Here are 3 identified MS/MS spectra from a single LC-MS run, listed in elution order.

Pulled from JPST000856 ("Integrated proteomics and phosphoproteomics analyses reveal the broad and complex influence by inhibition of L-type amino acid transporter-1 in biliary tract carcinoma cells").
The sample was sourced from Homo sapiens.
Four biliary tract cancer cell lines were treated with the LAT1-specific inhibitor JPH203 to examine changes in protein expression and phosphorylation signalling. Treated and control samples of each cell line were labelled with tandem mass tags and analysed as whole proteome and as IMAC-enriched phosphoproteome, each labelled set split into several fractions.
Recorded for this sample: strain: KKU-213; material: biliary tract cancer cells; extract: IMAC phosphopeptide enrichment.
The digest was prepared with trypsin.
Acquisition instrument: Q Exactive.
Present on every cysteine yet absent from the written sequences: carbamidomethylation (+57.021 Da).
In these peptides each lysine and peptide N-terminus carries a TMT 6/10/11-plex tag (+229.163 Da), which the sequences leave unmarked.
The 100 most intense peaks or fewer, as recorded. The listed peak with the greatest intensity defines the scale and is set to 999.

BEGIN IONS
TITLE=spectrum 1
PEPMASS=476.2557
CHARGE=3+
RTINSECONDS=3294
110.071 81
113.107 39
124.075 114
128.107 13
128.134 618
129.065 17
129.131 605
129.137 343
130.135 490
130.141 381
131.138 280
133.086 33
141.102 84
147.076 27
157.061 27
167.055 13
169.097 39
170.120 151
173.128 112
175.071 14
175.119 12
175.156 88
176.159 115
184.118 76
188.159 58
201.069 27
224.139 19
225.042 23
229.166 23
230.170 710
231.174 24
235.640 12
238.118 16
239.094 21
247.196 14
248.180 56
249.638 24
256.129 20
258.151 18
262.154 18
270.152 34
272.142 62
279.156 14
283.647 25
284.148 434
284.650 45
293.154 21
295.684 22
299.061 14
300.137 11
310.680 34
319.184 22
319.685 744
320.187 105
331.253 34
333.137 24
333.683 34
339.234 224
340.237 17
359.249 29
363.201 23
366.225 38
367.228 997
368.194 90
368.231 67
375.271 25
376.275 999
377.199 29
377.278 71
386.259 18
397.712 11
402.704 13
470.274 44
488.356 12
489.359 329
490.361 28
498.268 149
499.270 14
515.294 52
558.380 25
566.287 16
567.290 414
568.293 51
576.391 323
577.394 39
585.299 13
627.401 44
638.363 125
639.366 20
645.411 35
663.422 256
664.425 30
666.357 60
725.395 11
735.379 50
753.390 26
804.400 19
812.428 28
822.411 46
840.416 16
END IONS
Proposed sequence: HMS[Phospho]VSSIK
Confidence: near certain
Other contenders: none
Observed mass: 1425.745 Da
Marked peaks:
- Imm-H, 110.07
- tag reporter, 128.13
- tag reporter, 129.13
- tag reporter, 129.14
- tag reporter, 130.14
- tag reporter, 130.14
- tag reporter, 131.14
- internal-SS-28, 147.08
- internal-SS-18, 157.06
- internal-SS, 175.07
- b(1)^2, 184.12
- intact tag, 230.17
- intact tag+i, 231.17
- b(2)^2, 249.64
- b(3)-98^2, 284.15
- b(3)-98^2+i, 284.65
- b(3)^2, 333.14
- b(4)-98^2, 333.68
- a(1), 339.23
- a(1)+i, 340.24
- y(1)-17, 359.25
- b(1), 367.23
- b(1)+i, 368.23
- y(1), 376.28
- b(5)-98^2, 377.20
- y(1)+i, 377.28
- a(2), 470.27
- y(2), 489.36
- y(2)+i, 490.36
- b(2), 498.27
- b(2)+i, 499.27
- y(3)-18, 558.38
- b(3)-98, 567.29
- b(3)-98+i, 568.29
- y(3), 576.39
- y(3)+i, 577.39
- y(4)-18, 645.41
- y(4), 663.42
- y(4)+i, 664.43
- b(4)-98, 666.36
- b(5)-98, 753.39
- b(6)-98, 840.42

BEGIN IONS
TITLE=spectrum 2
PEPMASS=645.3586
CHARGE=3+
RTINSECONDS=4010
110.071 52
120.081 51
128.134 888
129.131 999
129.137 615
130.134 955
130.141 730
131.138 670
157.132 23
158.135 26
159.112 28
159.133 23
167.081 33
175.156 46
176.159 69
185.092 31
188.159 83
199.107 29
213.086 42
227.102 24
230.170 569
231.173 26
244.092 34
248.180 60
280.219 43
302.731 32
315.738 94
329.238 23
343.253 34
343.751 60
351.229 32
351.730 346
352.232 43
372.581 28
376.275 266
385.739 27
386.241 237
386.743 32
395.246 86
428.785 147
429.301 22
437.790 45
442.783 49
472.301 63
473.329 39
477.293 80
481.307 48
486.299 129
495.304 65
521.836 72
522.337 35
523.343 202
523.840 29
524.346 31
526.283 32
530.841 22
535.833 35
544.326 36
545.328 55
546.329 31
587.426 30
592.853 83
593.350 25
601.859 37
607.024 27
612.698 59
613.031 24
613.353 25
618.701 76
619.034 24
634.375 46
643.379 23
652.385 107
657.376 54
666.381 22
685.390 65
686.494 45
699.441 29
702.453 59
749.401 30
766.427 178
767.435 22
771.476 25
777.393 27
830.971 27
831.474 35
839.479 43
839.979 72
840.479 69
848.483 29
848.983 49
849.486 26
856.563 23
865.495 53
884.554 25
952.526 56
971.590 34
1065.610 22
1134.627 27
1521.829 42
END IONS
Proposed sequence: KDS[Phospho]LSVNEFK
Confidence: near certain
Other contenders: none
Observed mass: 1933.054 Da
Marked peaks:
- Imm-F, 120.08
- tag reporter, 128.13
- tag reporter, 129.13
- tag reporter, 129.14
- tag reporter, 130.13
- tag reporter, 130.14
- tag reporter, 131.14
- intact tag, 230.17
- intact tag+i, 231.17
- internal-NE, 244.09
- b(2)^2, 351.73
- b(2)^2+i, 352.23
- y(1), 376.28
- b(3)-98^2, 386.24
- b(3)-98^2+i, 386.74
- b(4)-98^2, 442.78
- b(5)-98^2, 486.30
- y(2), 523.34
- y(2)+i, 524.35
- b(5)-18^2, 526.28
- b(6)-98^2, 535.83
- b(1), 587.43
- b(7)-98^2, 592.85
- b(7)-98^2+i, 593.35
- precursor-98^3, 612.70
- precursor-98^3+i, 613.03
- y(3)-18, 634.38
- y(3), 652.39
- b(8)-98^2, 657.38
- b(2), 702.45
- y(4)-17, 749.40
- y(4), 766.43
- y(4)+i, 767.44
- b(3)-98, 771.48
- y(5), 865.50
- b(4)-98, 884.55
- y(6), 952.53
- b(5)-98, 971.59
- y(7), 1065.61
- y(8)-98, 1134.63

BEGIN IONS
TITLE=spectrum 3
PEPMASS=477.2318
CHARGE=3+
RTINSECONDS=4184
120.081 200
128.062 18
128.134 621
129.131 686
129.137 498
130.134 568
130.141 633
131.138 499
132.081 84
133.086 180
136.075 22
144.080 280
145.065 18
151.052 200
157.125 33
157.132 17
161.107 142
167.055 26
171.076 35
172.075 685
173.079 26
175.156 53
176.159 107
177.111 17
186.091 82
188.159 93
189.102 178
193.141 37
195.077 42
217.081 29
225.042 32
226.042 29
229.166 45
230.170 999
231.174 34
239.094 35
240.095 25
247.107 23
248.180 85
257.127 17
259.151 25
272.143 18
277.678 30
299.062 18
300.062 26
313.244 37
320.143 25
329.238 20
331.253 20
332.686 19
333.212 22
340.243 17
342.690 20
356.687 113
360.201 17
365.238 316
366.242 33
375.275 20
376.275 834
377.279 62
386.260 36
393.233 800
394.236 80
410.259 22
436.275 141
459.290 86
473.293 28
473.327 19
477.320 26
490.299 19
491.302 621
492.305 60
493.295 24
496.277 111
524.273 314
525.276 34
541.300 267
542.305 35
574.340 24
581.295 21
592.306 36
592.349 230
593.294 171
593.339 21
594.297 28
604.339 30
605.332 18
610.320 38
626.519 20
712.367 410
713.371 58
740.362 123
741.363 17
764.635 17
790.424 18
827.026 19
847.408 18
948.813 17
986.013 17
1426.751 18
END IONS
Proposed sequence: YMS[Phospho]FTDK
Confidence: near certain
Other contenders: none
Observed mass: 1428.674 Da
Marked peaks:
- Imm-F, 120.08
- tag reporter, 128.13
- tag reporter, 129.13
- tag reporter, 129.14
- tag reporter, 130.13
- tag reporter, 130.14
- tag reporter, 131.14
- Imm-Y, 136.08
- internal-TD, 217.08
- intact tag, 230.17
- intact tag+i, 231.17
- a(1), 365.24
- a(1)+i, 366.24
- y(1), 376.28
- y(1)+i, 377.28
- b(1), 393.23
- b(1)+i, 394.24
- y(2)-18, 473.29
- y(2), 491.30
- y(2)+i, 492.31
- a(2), 496.28
- b(2), 524.27
- b(2)+i, 525.28
- y(3)-18, 574.34
- y(3), 592.35
- b(3)-98, 593.29
- b(3)-98+i, 594.30
- b(4)-98, 740.36
- b(4)-98+i, 741.36